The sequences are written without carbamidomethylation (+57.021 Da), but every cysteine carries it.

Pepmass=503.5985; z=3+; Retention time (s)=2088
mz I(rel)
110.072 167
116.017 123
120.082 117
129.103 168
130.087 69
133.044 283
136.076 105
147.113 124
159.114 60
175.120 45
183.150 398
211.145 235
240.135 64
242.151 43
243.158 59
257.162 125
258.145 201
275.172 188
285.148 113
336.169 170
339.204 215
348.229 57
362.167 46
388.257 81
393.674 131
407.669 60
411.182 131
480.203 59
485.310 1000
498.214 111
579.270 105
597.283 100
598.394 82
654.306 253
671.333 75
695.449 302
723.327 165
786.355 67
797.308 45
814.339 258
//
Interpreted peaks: 147.113 y1+ +K | 275.172 y2+ +Q | 388.257 y3+ +L | 485.310 y4+ +P | 243.158 y4++ | 598.394 y5+ +L | 695.449 y6+ +P | 348.229 y6++ | 411.182 b3+ +CLH | 498.214 b4+ +S | 597.283 b5+ +V | 654.306 b6+ +G | 814.339 b7+ +C | 407.669 b7++ | 129.103 y1-H2O+ | 130.087 y1-NH3+ | 257.162 y2-H2O+ | 258.145 y2-NH3+ | 480.203 b4-H2O+ | 579.270 b5-H2O+ | 133.044 a1+ | 183.150 PL-CO internal | 211.145 PL internal | 242.151 LQ internal | 339.204 PLQ internal | 110.072 immonium H
Rank 1: CLHSVGCPLPLQK 99%
Chemical formula: C65H109N19O18S2
Calculated monoisotopic mass: 1507.7639 Da
Share of listed intensity explained: 79%
Backbone bonds with an ion: 10 of 12
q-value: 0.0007
Observed mass: 1507.774 Da
Order not shown by the fragments: C1-H3

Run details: The sample under study is from Homo sapiens. The peptides result from digestion with trypsin. Measured on Q Exactive (HCD).